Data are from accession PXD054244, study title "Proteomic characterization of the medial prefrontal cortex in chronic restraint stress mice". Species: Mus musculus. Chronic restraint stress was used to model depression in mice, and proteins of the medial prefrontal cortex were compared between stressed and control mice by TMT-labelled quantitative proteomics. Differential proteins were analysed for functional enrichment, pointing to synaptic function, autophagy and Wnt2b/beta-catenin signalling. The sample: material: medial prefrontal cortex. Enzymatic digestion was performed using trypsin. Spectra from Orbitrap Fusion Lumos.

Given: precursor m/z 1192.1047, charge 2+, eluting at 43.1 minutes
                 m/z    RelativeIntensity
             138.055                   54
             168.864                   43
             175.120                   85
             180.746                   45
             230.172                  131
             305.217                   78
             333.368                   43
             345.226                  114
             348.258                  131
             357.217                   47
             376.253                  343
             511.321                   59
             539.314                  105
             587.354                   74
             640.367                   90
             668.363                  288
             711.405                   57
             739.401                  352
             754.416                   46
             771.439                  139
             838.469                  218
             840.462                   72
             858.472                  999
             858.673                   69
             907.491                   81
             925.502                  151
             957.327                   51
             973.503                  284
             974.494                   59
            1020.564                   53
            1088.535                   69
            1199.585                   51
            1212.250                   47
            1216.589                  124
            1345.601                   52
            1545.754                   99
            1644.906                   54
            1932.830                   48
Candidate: (tmtpro)-AYEAVSIEQDDSPSLELGR (99%)
Modifications: a TMTpro tag on the N-terminus
Chemical formula: C96[13C]7H164N24[15N]2O38
Monoisotopic mass: 2382.1875 Da
Share of listed intensity explained: 84%
Organism: Mus musculus
Observed mass: 2382.195 Da
Residues whose order the peaks leave open: I7-E8, P13-S14, L15-E16, L17-G18
Peak annotations: y8 at 858.472 | b4 at 739.401 | b1 at 376.253 | b3 at 668.363 | y9 at 973.503 | b5 at 838.469 | b6 at 925.502 | y7 at 771.439 | a1 at 348.258 | y11 at 1216.589 | y3 at 345.226 | b2 at 539.314 | y14 at 1545.754 | a3 at 640.367 | y1 at 175.120 | b6-H2O at 907.491 | tag ion at 305.217 | y5 at 587.354 | y8-H2O at 840.462 | y10 at 1088.535 | a2 at 511.321 | a4 at 711.405 | b7-H2O at 1020.564 | y7-NH3 at 754.416